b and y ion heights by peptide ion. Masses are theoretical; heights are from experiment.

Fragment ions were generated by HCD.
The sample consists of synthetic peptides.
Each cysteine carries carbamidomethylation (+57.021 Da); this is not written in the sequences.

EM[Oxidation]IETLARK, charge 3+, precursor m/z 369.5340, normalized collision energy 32
m/z=147.113, int=16, ion=y1
m/z=187.629, int=4, ion=y3²⁺
m/z=244.171, int=22, ion=y4²⁺
m/z=277.085, int=12, ion=b2
m/z=294.695, int=12, ion=y5²⁺
m/z=303.214, int=14, ion=y2
m/z=374.251, int=100, ion=y3
m/z=390.169, int=4, ion=b3
m/z=415.758, int=12, ion=y7²⁺
m/z=487.335, int=42, ion=y4
m/z=588.383, int=67, ion=y5
m/z=717.425, int=43, ion=y6

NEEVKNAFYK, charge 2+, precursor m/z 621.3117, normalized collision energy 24
m/z=147.113, int=56, ion=y1
m/z=244.093, int=100, ion=b2
m/z=310.176, int=59, ion=y2
m/z=373.135, int=85, ion=b3
m/z=385.713, int=2, ion=y6²⁺
m/z=393.193, int=3, ion=b7²⁺
m/z=435.248, int=6, ion=y7²⁺
m/z=457.245, int=15, ion=y3
m/z=466.727, int=3, ion=b8²⁺
m/z=472.204, int=31, ion=b4
m/z=499.769, int=52, ion=y8²⁺
m/z=528.282, int=12, ion=y4
m/z=564.290, int=56, ion=y9²⁺
m/z=600.299, int=4, ion=b5
m/z=642.325, int=52, ion=y5
m/z=714.342, int=5, ion=b6
m/z=770.420, int=61, ion=y6
m/z=785.379, int=12, ion=b7
m/z=869.488, int=53, ion=y7
m/z=932.447, int=28, ion=b8
m/z=998.531, int=61, ion=y8
m/z=1095.510, int=21, ion=b9
m/z=1127.573, int=3, ion=y9

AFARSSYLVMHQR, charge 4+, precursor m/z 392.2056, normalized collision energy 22
m/z=175.119, int=6, ion=y1
m/z=219.113, int=7, ion=b2
m/z=220.622, int=2, ion=y3²⁺
m/z=267.145, int=1, ion=b5²⁺
m/z=286.142, int=7, ion=y4²⁺
m/z=303.178, int=5, ion=y2
m/z=335.676, int=6, ion=y5²⁺
m/z=426.224, int=4, ion=y10³⁺
m/z=440.236, int=15, ion=y3
m/z=449.903, int=100, ion=y11³⁺
m/z=473.750, int=3, ion=y7²⁺
m/z=498.269, int=2, ion=b9²⁺
m/z=498.926, int=62, ion=y12³⁺
m/z=560.782, int=2, ion=y9²⁺
m/z=571.277, int=18, ion=y4
m/z=670.345, int=8, ion=y5

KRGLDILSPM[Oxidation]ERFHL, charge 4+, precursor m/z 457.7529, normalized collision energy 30
m/z=132.102, int=14, ion=y1
m/z=228.158, int=3, ion=b4²⁺
m/z=269.161, int=6, ion=y2
m/z=285.203, int=1, ion=b2
m/z=285.672, int=43, ion=b5²⁺
m/z=286.669, int=2, ion=y4²⁺
m/z=315.825, int=2, ion=y7³⁺
m/z=342.214, int=24, ion=b6²⁺
m/z=344.836, int=2, ion=y8³⁺
m/z=382.531, int=2, ion=y9³⁺
m/z=398.756, int=9, ion=b7²⁺
m/z=416.229, int=1, ion=y3
m/z=424.708, int=2, ion=y6²⁺
m/z=455.309, int=7, ion=b4
m/z=471.594, int=2, ion=b12³⁺
m/z=473.234, int=86, ion=y7²⁺
m/z=516.750, int=100, ion=y8²⁺
m/z=520.617, int=2, ion=b13³⁺
m/z=566.303, int=8, ion=b14³⁺
m/z=567.303, int=3, ion=y14³⁺
m/z=570.336, int=36, ion=b5
m/z=572.330, int=5, ion=y4
m/z=573.292, int=48, ion=y9²⁺
m/z=629.834, int=8, ion=y10²⁺
m/z=683.420, int=21, ion=b6
m/z=701.373, int=4, ion=y5
m/z=706.888, int=1, ion=b12²⁺
m/z=780.422, int=3, ion=b13²⁺
m/z=796.504, int=3, ion=b7
m/z=848.408, int=2, ion=y6
m/z=883.536, int=2, ion=b8
m/z=945.461, int=7, ion=y7
m/z=1032.493, int=2, ion=y8

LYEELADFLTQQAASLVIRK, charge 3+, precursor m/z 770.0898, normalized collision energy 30
m/z=147.113, int=7, ion=y1
m/z=277.155, int=100, ion=b2
m/z=303.214, int=23, ion=y2
m/z=358.245, int=2, ion=y6²⁺
m/z=393.763, int=2, ion=y7²⁺
m/z=406.197, int=27, ion=b3
m/z=416.298, int=18, ion=y3
m/z=429.282, int=2, ion=y8²⁺
m/z=493.311, int=2, ion=y9²⁺
m/z=515.366, int=18, ion=y4
m/z=535.240, int=25, ion=b4
m/z=557.341, int=4, ion=y10²⁺
m/z=607.864, int=15, ion=y11²⁺
m/z=628.450, int=8, ion=y5
m/z=648.324, int=4, ion=b5
m/z=664.406, int=12, ion=y12²⁺
m/z=715.482, int=19, ion=y6
m/z=719.361, int=2, ion=b6
m/z=737.941, int=22, ion=y13²⁺
m/z=786.520, int=22, ion=y7
m/z=795.454, int=28, ion=y14²⁺
m/z=830.973, int=51, ion=y15²⁺
m/z=857.557, int=26, ion=y8
m/z=887.515, int=30, ion=y16²⁺
m/z=952.036, int=26, ion=y17²⁺
m/z=981.456, int=3, ion=b8
m/z=985.615, int=22, ion=y9
m/z=1016.557, int=56, ion=y18²⁺
m/z=1094.540, int=1, ion=b9
m/z=1098.089, int=11, ion=y19²⁺
m/z=1113.674, int=16, ion=y10
m/z=1214.722, int=22, ion=y11
m/z=1327.806, int=8, ion=y12
m/z=1474.874, int=3, ion=y13
m/z=1589.901, int=3, ion=y14
m/z=1660.938, int=1, ion=y15

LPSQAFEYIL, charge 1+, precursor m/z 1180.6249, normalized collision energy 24
m/z=211.144, int=1, ion=b2
m/z=298.176, int=1, ion=b3
m/z=426.235, int=6, ion=b4
m/z=497.272, int=14, ion=b5
m/z=537.292, int=1, ion=y4
m/z=644.340, int=17, ion=b6
m/z=684.360, int=1, ion=y5
m/z=773.383, int=38, ion=b7
m/z=883.456, int=2, ion=y7
m/z=936.446, int=72, ion=b8
m/z=970.488, int=2, ion=y8
m/z=1049.530, int=100, ion=b9
m/z=1067.541, int=5, ion=y9

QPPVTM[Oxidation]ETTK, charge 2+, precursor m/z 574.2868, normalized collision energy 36
m/z=147.113, int=26, ion=y1
m/z=248.160, int=18, ion=y2
m/z=349.208, int=17, ion=y3
m/z=461.731, int=22, ion=y8²⁺
m/z=478.251, int=15, ion=y4
m/z=510.258, int=13, ion=y9²⁺
m/z=625.286, int=19, ion=y5
m/z=726.334, int=79, ion=y6
m/z=825.402, int=23, ion=y7
m/z=922.455, int=100, ion=y8

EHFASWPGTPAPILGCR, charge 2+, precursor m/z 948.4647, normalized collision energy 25
m/z=175.119, int=1, ion=y1
m/z=267.109, int=14, ion=b2
m/z=335.150, int=1, ion=y2
m/z=392.171, int=4, ion=y3
m/z=414.177, int=14, ion=b3
m/z=485.214, int=10, ion=b4
m/z=505.255, int=2, ion=y4
m/z=569.805, int=1, ion=y11²⁺
m/z=572.246, int=12, ion=b5
m/z=662.845, int=2, ion=y12²⁺
m/z=715.392, int=7, ion=y6
m/z=741.880, int=1, ion=y14²⁺
m/z=758.326, int=29, ion=b6
m/z=815.414, int=2, ion=y15²⁺
m/z=855.378, int=1, ion=b7
m/z=883.482, int=19, ion=y8
m/z=883.943, int=4, ion=y16²⁺
m/z=912.400, int=1, ion=b8
m/z=984.530, int=2, ion=y9
m/z=1013.448, int=6, ion=b9
m/z=1041.551, int=6, ion=y10
m/z=1138.604, int=100, ion=y11
m/z=1181.537, int=3, ion=b11
m/z=1324.683, int=14, ion=y12
m/z=1391.674, int=1, ion=b13
m/z=1411.715, int=13, ion=y13
m/z=1482.752, int=8, ion=y14
m/z=1504.758, int=1, ion=b14
m/z=1629.821, int=8, ion=y15
m/z=1721.810, int=1, ion=b16

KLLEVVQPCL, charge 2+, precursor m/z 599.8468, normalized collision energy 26
m/z=132.102, int=3, ion=y1
m/z=242.186, int=1, ion=b2
m/z=292.133, int=15, ion=y2
m/z=341.729, int=2, ion=b6²⁺
m/z=355.270, int=3, ion=b3
m/z=389.185, int=100, ion=y3
m/z=405.758, int=4, ion=b7²⁺
m/z=454.284, int=3, ion=b8²⁺
m/z=484.313, int=6, ion=b4
m/z=517.244, int=7, ion=y4
m/z=534.299, int=2, ion=b9²⁺
m/z=583.381, int=14, ion=b5
m/z=616.312, int=1, ion=y5
m/z=682.450, int=22, ion=b6
m/z=715.381, int=2, ion=y6
m/z=810.508, int=80, ion=b7
m/z=844.423, int=1, ion=y7
m/z=907.561, int=4, ion=b8
m/z=957.507, int=1, ion=y8
m/z=1067.592, int=5, ion=b9

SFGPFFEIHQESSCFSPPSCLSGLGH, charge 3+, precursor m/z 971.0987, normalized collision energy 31
m/z=156.077, int=15, ion=y1
m/z=213.098, int=12, ion=y2
m/z=235.108, int=12, ion=b2
m/z=292.129, int=6, ion=b3
m/z=326.182, int=3, ion=y3
m/z=383.204, int=3, ion=y4
m/z=464.221, int=8, ion=y9²⁺
m/z=470.236, int=8, ion=y5
m/z=512.748, int=100, ion=y10²⁺
m/z=556.264, int=6, ion=y11²⁺
m/z=683.319, int=2, ion=b6
m/z=827.354, int=3, ion=b14²⁺
m/z=830.383, int=10, ion=y8
m/z=927.435, int=42, ion=y9
m/z=993.925, int=2, ion=y18²⁺
m/z=1024.488, int=92, ion=y10
m/z=1111.520, int=24, ion=y11
m/z=1190.563, int=2, ion=b10
m/z=1258.589, int=7, ion=y12
m/z=1319.605, int=6, ion=b11

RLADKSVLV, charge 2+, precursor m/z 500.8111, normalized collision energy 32
m/z=118.086, int=12, ion=y1
m/z=231.170, int=100, ion=y2
m/z=270.192, int=5, ion=b2
m/z=292.679, int=6, ion=b5²⁺
m/z=330.239, int=2, ion=y3
m/z=336.195, int=36, ion=b6²⁺
m/z=341.230, int=10, ion=b3
m/z=385.730, int=77, ion=b7²⁺
m/z=442.272, int=48, ion=b8²⁺
m/z=456.257, int=93, ion=b4
m/z=545.366, int=3, ion=y5
m/z=584.352, int=84, ion=b5
m/z=671.383, int=49, ion=b6
m/z=731.430, int=1, ion=y7
m/z=770.452, int=84, ion=b7
m/z=844.514, int=1, ion=y8
m/z=883.536, int=7, ion=b8

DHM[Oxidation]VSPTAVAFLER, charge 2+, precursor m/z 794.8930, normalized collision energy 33
m/z=175.119, int=20, ion=y1
m/z=253.093, int=100, ion=b2
m/z=304.162, int=5, ion=y2
m/z=400.129, int=52, ion=b3
m/z=417.246, int=2, ion=y3
m/z=499.197, int=19, ion=b4
m/z=564.314, int=4, ion=y4
m/z=586.229, int=11, ion=b5
m/z=635.351, int=8, ion=y5
m/z=734.420, int=6, ion=y6
m/z=737.380, int=4, ion=y13²⁺
m/z=805.457, int=5, ion=y7
m/z=906.504, int=5, ion=y8
m/z=1003.557, int=65, ion=y9
m/z=1090.589, int=61, ion=y10
m/z=1189.658, int=35, ion=y11
m/z=1336.693, int=11, ion=y12